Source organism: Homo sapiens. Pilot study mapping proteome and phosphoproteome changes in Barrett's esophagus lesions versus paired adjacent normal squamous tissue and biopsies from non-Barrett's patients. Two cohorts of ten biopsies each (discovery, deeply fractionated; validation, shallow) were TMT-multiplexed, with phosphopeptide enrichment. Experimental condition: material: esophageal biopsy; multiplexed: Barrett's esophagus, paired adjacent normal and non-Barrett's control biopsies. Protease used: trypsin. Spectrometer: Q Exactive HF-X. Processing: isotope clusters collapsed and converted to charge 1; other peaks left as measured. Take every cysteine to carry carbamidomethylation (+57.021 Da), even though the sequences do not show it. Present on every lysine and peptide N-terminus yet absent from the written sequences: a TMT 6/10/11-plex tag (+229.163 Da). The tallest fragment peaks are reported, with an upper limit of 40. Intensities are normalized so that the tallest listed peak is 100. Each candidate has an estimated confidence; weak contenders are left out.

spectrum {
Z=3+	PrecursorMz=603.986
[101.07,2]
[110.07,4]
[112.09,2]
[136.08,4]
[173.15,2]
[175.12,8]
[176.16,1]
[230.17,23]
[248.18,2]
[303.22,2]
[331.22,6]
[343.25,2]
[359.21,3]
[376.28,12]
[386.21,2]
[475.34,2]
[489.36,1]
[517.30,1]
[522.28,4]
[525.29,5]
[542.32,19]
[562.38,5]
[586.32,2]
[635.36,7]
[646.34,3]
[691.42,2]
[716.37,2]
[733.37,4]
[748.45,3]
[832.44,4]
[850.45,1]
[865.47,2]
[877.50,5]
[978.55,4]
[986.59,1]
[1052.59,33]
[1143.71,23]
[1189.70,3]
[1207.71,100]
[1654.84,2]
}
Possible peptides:
1) EYLLQYNDPNRR | confident, 99%
Modified residues: only the fixed ones
Chemical formula: C77[13C]4H125N22[15N]O24
Share of listed intensity explained: 27%
Backbone bonds with an ion: 7 of 11
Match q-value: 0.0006
Source protein: NADH dehydrogenase [ubiquinone] 1 beta subcomplex subunit 4 (NDUFB4, O95168)
Protein positions: 46-57
Observed mass: 1808.936 Da
Fragment annotation: 175.12 y1+ | 331.22 y2+ | 542.32 y4+ | 359.21 b1+ | 522.28 b2+ | 635.36 b3+ | 748.45 b4+ | 525.29 y4-NH3+ | 101.07 Q immonium | 112.09 R-NH3 immonium | 136.08 Y immonium | 230.17 intact tag